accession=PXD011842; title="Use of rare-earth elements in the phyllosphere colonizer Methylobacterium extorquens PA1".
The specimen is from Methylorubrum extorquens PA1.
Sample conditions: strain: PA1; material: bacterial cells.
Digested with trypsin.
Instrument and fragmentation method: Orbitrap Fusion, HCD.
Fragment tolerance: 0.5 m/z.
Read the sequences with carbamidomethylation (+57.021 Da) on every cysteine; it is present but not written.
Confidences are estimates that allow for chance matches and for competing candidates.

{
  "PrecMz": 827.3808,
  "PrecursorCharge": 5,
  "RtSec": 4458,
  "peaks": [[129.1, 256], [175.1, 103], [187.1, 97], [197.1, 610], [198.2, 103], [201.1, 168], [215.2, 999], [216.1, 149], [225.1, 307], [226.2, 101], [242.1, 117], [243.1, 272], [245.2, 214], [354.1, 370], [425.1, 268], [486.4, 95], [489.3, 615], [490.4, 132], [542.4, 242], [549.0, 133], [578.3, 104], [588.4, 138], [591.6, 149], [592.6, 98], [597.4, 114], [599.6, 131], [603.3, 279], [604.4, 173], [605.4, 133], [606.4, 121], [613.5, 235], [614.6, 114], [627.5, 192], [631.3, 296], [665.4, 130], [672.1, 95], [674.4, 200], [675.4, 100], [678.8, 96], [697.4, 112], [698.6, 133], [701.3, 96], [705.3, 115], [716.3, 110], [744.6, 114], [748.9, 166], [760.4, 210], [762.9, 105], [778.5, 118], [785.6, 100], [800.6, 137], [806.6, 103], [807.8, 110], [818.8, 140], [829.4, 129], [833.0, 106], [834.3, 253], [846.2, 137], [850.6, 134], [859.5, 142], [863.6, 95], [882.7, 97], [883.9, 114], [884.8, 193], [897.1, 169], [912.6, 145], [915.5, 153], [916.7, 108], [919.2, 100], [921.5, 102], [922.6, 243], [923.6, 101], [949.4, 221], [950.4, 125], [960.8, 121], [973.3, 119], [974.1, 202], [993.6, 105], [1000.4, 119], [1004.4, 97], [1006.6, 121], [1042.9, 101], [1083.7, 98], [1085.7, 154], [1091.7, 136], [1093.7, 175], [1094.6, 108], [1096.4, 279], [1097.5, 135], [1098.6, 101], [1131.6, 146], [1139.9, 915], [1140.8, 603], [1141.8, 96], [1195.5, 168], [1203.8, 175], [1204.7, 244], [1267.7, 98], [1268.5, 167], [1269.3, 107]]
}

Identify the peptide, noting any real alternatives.
EIEAANTHVCGAMTLEGAPFLKPEHYAVFDCANPCGR
Estimated confidence: near certain, 99%

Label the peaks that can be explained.
y1+ +R at 175.1, y4+ +PCG at 489.3, y5+ +N at 603.3, y6+ +A at 674.4, y7+ +C at 834.3, y8+ +D at 949.4, y9+ +F at 1096.4, y10+ +V at 1195.5, y19++ at 1139.9, y21++ +GA at 1203.8, b2+ +EI at 243.1, b12++ at 627.5, b2-H2O+ at 225.1, b3-H2O+ at 354.1, a2+ at 215.2, y4+ M+1 at 490.4, y6+ M+1 at 675.4, y8+ M+1 at 950.4, y9+ M+1 at 1097.5

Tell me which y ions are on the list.
y1, y4, y5, y6, y7, y8, y9, y10, y19 and y21.

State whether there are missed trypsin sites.
No, none.

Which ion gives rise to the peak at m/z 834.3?
m/z: 834.3 | Ion: y7+ | Description: the last 7 residues (CANPCGR), charge 1+

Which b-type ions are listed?
b2 and b12.